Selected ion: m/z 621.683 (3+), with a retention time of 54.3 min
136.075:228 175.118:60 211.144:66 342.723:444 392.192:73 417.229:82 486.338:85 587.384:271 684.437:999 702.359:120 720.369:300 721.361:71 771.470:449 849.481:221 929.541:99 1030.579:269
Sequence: LPFFNTITSASPTVLVR (99%)
PTMs: none; Chemical formula: C87H139N21O24; Share of listed intensity explained: 84%; Bonds covered: 9 of 16; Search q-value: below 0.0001; From protein: Transmembrane protein 11, mitochondrial (NEZAVI_LOCUS9086, A0A9P0MR65); Observed mass: 1862.027 Da
Peaks accounted for:
136.075 228 ?
175.118 60 y1
211.144 66 b2
342.723 444 y6^2
392.192 73 internal PFF
417.229 82 ?
486.338 85 y4
587.384 271 y5
684.437 999 y6
702.359 120 b6-H2O
720.369 300 b6
721.361 71 ?
771.470 449 y7
849.481 221 ?
929.541 99 y9
1030.579 269 y10

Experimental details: The material is from Nezara viridula. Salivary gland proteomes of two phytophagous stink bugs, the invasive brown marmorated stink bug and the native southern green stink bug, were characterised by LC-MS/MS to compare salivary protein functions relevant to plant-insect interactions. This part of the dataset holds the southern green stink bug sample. Conditions of this sample: material: salivary glands; sex and stage: mature female; extract: soluble protein extract, trypsin digest. Proteins were subjected to digestion with trypsin. Analysis was carried out on Q Exactive Plus.